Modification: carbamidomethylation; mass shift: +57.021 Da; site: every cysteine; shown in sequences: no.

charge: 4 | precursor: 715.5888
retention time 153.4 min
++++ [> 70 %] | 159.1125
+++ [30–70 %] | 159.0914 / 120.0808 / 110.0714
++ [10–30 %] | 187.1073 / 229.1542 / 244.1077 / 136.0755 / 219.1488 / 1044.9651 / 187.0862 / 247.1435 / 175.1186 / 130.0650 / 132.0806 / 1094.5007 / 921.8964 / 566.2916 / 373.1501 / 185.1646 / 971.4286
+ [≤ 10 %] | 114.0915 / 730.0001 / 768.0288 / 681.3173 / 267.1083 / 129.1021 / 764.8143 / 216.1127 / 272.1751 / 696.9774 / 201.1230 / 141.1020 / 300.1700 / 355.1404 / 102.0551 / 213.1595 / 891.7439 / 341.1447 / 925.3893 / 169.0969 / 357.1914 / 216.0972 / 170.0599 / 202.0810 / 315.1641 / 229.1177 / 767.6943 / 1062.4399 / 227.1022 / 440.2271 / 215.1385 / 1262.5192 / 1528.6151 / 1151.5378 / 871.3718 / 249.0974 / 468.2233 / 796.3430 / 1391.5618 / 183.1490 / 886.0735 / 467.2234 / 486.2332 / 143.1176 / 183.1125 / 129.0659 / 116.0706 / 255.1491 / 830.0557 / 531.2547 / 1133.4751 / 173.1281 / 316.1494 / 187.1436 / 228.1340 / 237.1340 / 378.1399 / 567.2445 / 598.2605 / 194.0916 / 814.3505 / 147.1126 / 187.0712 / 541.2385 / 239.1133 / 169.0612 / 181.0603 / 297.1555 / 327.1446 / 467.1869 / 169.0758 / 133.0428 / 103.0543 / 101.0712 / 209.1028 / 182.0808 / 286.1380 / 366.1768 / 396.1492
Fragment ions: 159.11 a2+; 159.09 imm. W; 120.08 imm. F; 110.07 imm. H; 187.11 b2+; 244.11 GW internal; 136.08 imm. Y; 219.15 VF-CO internal; 1044.97 y17++; 247.14 VF internal; 175.12 y1+; 1094.50 y18++; 921.90 y15++; 566.29 y4+; 373.15 EGW internal; 185.16 IV-CO internal; 971.43 y16++; 730.00 y18+++; 768.03 y19+++ isotope; 681.32 y5+; 267.11 HE internal; 764.81 y12++; 216.11 GW-CO internal; 272.18 WI-CO internal; 696.98 y17+++; 201.12 VT internal; 300.17 WI internal; 355.14 EGW-H2O internal; 102.06 imm. E; 213.16 IV internal; 891.74 y22+++; 925.39 y7+; 169.10 b2-H2O+; 357.19 GWI internal; 216.10 TN internal; 315.16 VTN internal; 229.12 VE internal; 767.69 y19+++; 1062.44 y8+; 1262.52 y10+; 1528.62 y12+; 871.37 y14++; 249.10 HE-H2O internal; 796.34 y6+; 1391.56 y11+; 467.22 y3+; 486.23 EGWI internal; 183.11 VT-H2O internal; 1133.48 y9+; 173.13 VT-CO internal; 316.15 b3+; 237.13 VH internal; 378.14 HEE-H2O internal; 567.24 y9++; 814.35 y13++; 187.07 EG internal; 541.24 b5-H2O+; 239.11 HE-CO internal; 169.06 EG-H2O internal; 297.16 VTN-H2O internal; 467.19 HEEA internal; 209.10 AH internal; 286.14 VEG internal; 366.18 VHE internal; 396.15 HEE internal
ID: SVEGWIVFVTNVHEEAHEDDVYER
Confidence: high
Monoisotopic mass: 2858.3148 Da | Bonds covered: 20 of 23 | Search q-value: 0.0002 | From protein: RNA-binding protein 8A (bma-rnp-4, A0A0K0JI98) | Organism: Brugia malayi | Measured neutral mass: 2858.326 Da | Order not fixed by the main ion series: S1-V2, G4-W5, Y22-E23

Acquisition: Origin (species): Brugia malayi. Conditions of this sample: material: microfilariae; time: microfilariae; treatment: PNGase F deglycosylation in 18O water; extract: total tryptic peptides (no enrichment). Peptides were produced with trypsin as the protease. The mass spectrometer used was Q Exactive, with HCD as the fragmentation method.